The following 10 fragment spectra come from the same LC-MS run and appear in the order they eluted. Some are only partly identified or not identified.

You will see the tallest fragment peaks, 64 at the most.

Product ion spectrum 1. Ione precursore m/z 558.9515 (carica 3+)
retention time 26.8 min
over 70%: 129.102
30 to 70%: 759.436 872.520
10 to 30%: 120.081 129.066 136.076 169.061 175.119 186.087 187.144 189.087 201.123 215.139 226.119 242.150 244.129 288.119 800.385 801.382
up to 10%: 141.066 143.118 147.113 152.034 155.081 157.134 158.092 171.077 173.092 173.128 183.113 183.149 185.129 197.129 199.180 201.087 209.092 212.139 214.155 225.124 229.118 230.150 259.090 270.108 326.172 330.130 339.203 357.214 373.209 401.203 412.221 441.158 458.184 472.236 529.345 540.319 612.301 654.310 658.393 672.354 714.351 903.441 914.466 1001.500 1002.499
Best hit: KDLDNAEEKADALNK picked at isotope +1
Match confidence: 60%
Also possible: KTRTPISTYSDSYR (prob. 5%)
Different peptides fit this precursor.
Fragment annotation (top candidate):
147.113: y1
759.436: y7
244.129: b2
357.214: b3
472.236: b4
129.102: y1-18
226.119: b2-18
339.203: b3-18

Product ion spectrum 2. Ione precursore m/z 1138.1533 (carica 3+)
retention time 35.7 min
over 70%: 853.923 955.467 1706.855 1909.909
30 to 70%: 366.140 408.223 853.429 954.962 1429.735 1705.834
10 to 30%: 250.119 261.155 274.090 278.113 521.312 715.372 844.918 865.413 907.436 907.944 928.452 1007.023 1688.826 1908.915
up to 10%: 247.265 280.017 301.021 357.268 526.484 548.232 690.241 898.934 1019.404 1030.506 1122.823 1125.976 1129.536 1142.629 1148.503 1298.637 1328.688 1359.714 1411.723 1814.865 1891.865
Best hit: DMYTFDSSPEAAQQTYSLVC[Carbamidomethyl]DAYC[Carbamidomethyl]SLFNK picked at isotope +1
Match confidence: 45%
Also possible: DMYTFDSSPEAAQ[Deamidated]QTYSLVC[Carbamidomethyl]DAYC[Carbamidomethyl]SLFNK (prob. 5%); DMYTFDSSPEAAQQ[Deamidated]TYSLVC[Carbamidomethyl]DAYC[Carbamidomethyl]SLFNK (prob. 5%)
Deamidation and a 13C precursor both add about 1 Da.
Fragment annotation (top candidate):
261.155: y2
408.223: y3
521.312: y4

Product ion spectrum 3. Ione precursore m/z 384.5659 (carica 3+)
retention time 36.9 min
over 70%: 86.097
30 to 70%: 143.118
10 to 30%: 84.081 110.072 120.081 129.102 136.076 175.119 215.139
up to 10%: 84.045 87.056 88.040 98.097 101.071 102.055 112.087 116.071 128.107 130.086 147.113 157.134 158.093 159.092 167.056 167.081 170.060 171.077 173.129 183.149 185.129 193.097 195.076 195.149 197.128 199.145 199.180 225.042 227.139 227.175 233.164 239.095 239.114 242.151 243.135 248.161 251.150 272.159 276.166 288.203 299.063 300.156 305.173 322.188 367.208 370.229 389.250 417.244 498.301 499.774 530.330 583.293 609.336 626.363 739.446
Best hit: [Carbamidomethyl]-LEILQIHTK
Match confidence: 70%
Fragment annotation:
147.113: y1
248.161: y2
498.301: y4
626.363: y5
739.446: y6
370.229: y6(2+)
300.156: b2
129.102: y1-18
130.086: y1-17
116.071: y2-17(2+)
367.208: y3-18
609.336: y5-17
305.173: y5-17(2+)
143.118: a1
272.159: a2
199.180: IL-28 internal
215.139: EI-28 internal
227.175: IL internal
239.114: HT internal
242.151: LQ internal
243.135: EI internal
251.150: IH internal
84.045: immonium E-18
84.081: immonium K-17
86.097: immonium L/I
101.071: immonium Q
102.055: immonium E
110.072: immonium H

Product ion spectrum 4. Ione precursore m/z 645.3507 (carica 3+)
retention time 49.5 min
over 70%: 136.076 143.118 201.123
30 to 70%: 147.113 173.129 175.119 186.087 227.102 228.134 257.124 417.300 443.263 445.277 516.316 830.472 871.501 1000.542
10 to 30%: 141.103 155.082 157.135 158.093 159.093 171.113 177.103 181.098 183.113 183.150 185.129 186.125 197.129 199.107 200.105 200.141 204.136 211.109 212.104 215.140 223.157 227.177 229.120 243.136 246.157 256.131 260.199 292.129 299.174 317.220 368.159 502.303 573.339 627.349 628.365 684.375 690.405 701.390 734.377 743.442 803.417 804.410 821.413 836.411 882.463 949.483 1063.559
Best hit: [Carbamidomethyl]-SKGIYQSLEGAVQAGQLK
Match confidence: 50%
Also possible: SK[Carbamidomethyl]GIYQSLEGAVQAGQLK (prob. 15%)
Localization is not certain.
Fragment annotation (top candidate):
147.113: y1
260.199: y2
445.277: y4
516.316: y5
743.442: y7
871.501: y9
1000.542: y10
443.263: b4
734.377: b6
821.413: b7
627.349: y6-17
256.131: b2-17
228.134: GAV internal
257.124: QAG internal
299.174: AVQ internal
136.076: immonium Y

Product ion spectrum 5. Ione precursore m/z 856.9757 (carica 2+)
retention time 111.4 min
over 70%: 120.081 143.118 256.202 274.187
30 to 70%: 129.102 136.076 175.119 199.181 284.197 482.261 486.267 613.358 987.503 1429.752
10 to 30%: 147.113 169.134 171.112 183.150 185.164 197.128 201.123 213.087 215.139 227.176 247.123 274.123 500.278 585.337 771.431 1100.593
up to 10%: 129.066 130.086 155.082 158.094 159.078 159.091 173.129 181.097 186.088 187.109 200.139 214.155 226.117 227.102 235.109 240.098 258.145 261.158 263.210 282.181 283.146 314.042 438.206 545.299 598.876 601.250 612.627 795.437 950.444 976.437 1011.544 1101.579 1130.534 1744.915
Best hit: [Carbamidomethyl]-LISEILSESVVPDVR
Match confidence: 85%
Calculated mass: 1711.9356 Da
Mass error: +0.7 ppm
Source protein: SWI/SNF-related matrix-associated actin-dependent regulator of chromatin subfamily E member 1 (SMARCE1, Q969G3)
Position in protein: 202-216
Fragment annotation:
175.119: y1
274.187: y2
486.267: y4
585.337: y5
771.431: y7
987.503: y9
1100.593: y10
1429.752: y13
171.112: b1
284.197: b2
613.358: b5
158.094: y1-17
482.261: b4-18
1011.544: b9-18
143.118: a1
256.202: a2
169.134: VP-28 internal
173.129: IS-28 internal
187.109: SV internal
197.128: VP internal
199.181: IL-28 internal
201.123: IS internal
213.087: PD internal
227.176: IL internal

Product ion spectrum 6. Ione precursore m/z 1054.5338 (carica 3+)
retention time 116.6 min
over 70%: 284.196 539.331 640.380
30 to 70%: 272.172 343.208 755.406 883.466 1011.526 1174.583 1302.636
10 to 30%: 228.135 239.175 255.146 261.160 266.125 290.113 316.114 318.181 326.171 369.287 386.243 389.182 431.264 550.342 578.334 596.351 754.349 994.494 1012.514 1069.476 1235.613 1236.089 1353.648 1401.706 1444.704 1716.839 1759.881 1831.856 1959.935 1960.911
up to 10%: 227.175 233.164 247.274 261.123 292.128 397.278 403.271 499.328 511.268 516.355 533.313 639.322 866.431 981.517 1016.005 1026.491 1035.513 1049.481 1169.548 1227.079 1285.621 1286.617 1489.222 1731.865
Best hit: LGLLFFPYLHQDWEVQYQQDTPVAPR picked at isotope +1
Match confidence: 85%
Calculated mass: 3159.5818 Da
Source protein: Protein YIF1B (YIF1B, Q5BJH7)
Position in protein: 124-149
Fragment annotation:
272.172: y2
343.208: y3
539.331: y5
640.380: y6
755.406: y7
883.466: y8
1011.526: y9
1174.583: y10
1302.636: y11
1401.706: y12
1716.839: y14
1831.856: y15
1959.935: y16
1235.613: y20(2+)
284.196: b3
397.278: b4
1759.881: b14
255.146: y2-17
866.431: y8-17
994.494: y9-17
1285.621: y11-17
1227.079: y20-17(2+)
369.287: a4
227.175: LL internal
228.135: VQ internal
233.164: LF-28 internal
261.123: PY internal
261.160: LF internal
266.125: HQ internal
292.128: QY internal
431.264: GLLF internal
511.268: PYLH internal
639.322: PYLHQ internal
754.349: PYLHQD internal
1286.617: y11-17+i

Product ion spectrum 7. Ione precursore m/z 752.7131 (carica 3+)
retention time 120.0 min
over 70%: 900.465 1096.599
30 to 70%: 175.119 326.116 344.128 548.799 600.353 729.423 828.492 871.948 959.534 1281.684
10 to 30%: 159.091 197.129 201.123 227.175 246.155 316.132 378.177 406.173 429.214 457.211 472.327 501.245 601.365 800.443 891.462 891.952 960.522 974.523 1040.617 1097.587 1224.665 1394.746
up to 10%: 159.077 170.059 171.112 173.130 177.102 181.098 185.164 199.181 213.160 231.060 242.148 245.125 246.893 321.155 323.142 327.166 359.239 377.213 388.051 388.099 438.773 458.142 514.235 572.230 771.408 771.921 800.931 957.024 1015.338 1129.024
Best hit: C[Pyro-carbamidomethyl]TVIGGSGFLGQHMVEQLLAR
Match confidence: 70%
Fragment annotation:
175.119: y1
246.155: y2
359.239: y3
472.327: y4
729.423: y6
828.492: y7
959.534: y8
1096.599: y9
548.799: y9(2+)
1224.665: y10
1281.684: y11
1394.746: y12
771.408: y13(2+)
871.948: y16(2+)
900.465: y17(2+)
957.024: y18(2+)
344.128: b3
457.211: b4
514.235: b5
891.462: y17-18(2+)
891.952: y17-17(2+)
326.116: b3-18
316.132: a3
429.214: a4
171.112: IG internal
173.130: TV-28 internal
185.164: VI-28 internal
199.181: LL-28 internal
201.123: TV internal
213.160: VI internal
227.175: LL internal
242.148: QL internal

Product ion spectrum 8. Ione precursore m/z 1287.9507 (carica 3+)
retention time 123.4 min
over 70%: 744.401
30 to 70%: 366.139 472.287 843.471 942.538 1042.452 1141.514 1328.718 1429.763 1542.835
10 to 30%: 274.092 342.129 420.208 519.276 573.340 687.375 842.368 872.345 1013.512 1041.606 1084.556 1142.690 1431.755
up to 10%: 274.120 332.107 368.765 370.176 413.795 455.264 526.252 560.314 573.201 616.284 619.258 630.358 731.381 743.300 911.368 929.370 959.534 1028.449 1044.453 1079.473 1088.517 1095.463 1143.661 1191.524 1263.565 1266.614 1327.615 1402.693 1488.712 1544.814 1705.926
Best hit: LGEPEDSLGIVSFLC[Carbamidomethyl]SEDASYLTGETVM[Oxidation]VGGGTPSRL picked at isotope +2
Match confidence: 55%
Fragment annotation:
472.287: y4
573.340: y5
630.358: y6
687.375: y7
744.401: y8
843.471: y9
526.252: b5
455.264: y4-17
332.107: EDS internal
342.129: PED internal

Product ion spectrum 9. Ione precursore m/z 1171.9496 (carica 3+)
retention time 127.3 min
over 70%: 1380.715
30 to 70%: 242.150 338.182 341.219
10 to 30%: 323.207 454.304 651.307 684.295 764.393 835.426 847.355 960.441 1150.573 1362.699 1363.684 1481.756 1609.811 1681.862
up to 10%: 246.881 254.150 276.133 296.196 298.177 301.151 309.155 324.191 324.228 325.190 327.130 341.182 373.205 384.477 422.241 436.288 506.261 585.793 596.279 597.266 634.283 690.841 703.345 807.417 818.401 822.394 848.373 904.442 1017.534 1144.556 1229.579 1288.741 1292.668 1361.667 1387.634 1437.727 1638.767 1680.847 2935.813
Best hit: QLVLPPNLNDLASLDQTAGATPLPILYSGSDYR picked at isotope +1
Match confidence: 85%
Calculated mass: 3511.8199 Da
Source protein: Macrophage-stimulating protein receptor (MST1R, Q04912)
Position in protein: 986-1018
Fragment annotation:
338.182: y2
597.266: y5
684.295: y6
847.355: y7
960.441: y8
585.793: y10(2+)
1380.715: y12
1481.756: y13
1609.811: y15
1680.847: y16
242.150: b2
341.219: b3
454.304: b4
1288.741: b12
1362.699: y12-18
1363.684: y12-17
323.207: b3-18
324.191: b3-17
436.288: b4-18
301.151: QTA internal
309.155: PPN internal
324.228: LPI internal
422.241: LPPN internal
651.307: PPNLND internal
1681.862: y16+i

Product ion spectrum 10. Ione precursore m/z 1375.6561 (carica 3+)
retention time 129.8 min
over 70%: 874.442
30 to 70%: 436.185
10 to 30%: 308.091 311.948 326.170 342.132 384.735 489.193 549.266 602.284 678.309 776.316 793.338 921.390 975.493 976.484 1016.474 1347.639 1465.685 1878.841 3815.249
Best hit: SYDDQLAQIAPETVPEDFILGIEDDTSSVTPVELKC[Carbamidomethyl]E picked at isotope +1
Match confidence: 90%
Calculated mass: 4122.9355 Da
Source protein: Mitochondrial assembly of ribosomal large subunit protein 1 (MALSU1, Q96EH3)
Position in protein: 198-234
Fragment annotation:
308.091: y2
436.185: y3
549.266: y4
678.309: y5
874.442: y7
975.493: y8
1878.841: y17
793.338: b7
921.390: b8
776.316: b7-17
1016.474: b9-18
326.170: VPE internal
602.284: PEDFI internal

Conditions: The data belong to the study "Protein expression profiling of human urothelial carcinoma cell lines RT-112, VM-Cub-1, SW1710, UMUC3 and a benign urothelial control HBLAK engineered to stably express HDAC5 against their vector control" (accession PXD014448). The sample was taken from Homo sapiens. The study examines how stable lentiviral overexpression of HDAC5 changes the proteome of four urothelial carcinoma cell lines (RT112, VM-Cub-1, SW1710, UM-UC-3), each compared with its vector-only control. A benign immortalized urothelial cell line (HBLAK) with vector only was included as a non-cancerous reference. Proteins were proteolysed with trypsin. Instrument: Q Exactive; fragmentation: HCD.